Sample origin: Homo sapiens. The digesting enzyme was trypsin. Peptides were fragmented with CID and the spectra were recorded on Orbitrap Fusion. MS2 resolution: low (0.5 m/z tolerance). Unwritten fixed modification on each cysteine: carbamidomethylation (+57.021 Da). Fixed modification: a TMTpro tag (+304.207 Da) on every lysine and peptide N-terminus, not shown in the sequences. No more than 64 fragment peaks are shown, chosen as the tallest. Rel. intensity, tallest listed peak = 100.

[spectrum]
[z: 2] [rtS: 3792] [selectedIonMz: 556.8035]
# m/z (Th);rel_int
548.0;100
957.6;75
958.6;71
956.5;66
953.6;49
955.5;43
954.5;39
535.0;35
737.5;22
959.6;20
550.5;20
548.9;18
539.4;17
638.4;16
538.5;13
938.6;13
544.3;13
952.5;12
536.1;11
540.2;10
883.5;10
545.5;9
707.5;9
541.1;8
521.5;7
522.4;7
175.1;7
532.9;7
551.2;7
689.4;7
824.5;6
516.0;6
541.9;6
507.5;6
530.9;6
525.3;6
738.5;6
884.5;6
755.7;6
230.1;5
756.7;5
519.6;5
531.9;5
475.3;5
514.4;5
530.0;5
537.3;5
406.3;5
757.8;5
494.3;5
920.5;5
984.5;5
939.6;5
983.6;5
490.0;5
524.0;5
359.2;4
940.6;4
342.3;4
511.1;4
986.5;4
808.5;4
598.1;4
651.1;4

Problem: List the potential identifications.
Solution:
- TTMVSNR: confident

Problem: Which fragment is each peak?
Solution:
175.1,y1
359.2,y3-NH3
406.3,b1
475.3,y4
507.5,b2
548.0,prec-H2O++
638.4,b3
689.4,y6-H2O
707.5,y6
737.5,b4
738.5,b4 M+1
824.5,b5
920.5,b6-H2O
938.6,b6
939.6,b6 M+1

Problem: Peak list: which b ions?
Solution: b1, b2, b3, b4, b5 and b6.

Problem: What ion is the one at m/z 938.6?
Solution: The ion at m/z 938.6 is b6, corresponding to the first 6 residues (TTMVSN), charge 1+.

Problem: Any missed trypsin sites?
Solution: No missed cleavages.

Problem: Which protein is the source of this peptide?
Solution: Tyrosine-protein phosphatase non-receptor type 13 (PTPN13, Q12923), residues 2330 to 2336.